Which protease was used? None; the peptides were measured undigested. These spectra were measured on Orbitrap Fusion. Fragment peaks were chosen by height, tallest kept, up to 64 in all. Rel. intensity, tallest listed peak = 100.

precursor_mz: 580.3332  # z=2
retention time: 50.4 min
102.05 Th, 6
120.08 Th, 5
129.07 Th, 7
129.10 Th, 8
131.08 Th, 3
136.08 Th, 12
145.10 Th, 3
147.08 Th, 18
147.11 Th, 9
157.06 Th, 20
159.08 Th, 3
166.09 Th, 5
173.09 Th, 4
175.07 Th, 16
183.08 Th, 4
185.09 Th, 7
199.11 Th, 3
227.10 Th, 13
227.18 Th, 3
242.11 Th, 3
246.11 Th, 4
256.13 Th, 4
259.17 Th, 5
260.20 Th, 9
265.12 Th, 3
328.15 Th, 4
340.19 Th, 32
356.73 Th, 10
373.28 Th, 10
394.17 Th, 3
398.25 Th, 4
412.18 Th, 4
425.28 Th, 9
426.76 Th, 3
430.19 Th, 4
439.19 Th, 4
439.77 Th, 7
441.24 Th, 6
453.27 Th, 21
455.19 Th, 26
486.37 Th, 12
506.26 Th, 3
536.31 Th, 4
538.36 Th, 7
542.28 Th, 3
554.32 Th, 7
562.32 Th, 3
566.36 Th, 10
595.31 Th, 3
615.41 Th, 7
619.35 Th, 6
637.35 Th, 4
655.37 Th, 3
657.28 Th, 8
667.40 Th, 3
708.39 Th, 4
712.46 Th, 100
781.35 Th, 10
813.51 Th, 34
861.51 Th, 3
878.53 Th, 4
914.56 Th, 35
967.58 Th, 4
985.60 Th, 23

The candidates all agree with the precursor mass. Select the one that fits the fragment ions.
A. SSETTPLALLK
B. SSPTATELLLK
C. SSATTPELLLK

C
Matched b and y fragment ions: 5 for A, 7 for B and 12 for C.

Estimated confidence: confident
Identified fragments: y1 147.11; y2 260.20; y3 373.28; y4 486.37; y5 615.41; y6 712.46; y6++ 356.73; y7 813.51; y8 914.56; y9 985.60; b2 175.07; b3 246.11; y1-H2O 129.10; y7-H2O++ 398.25; y9-H2O 967.58; b2-H2O 157.06; b5-H2O 430.19; a2 147.08; SA-CO internal 131.08; AT-CO internal 145.10; SA internal 159.08; AT internal 173.09; TP internal 199.11; PE internal 227.10; LL internal 227.18; TPE internal 328.15; PEL internal 340.19; TPEL internal 441.24; PELL internal 453.27; PELLL internal 566.36; imm(E) 102.05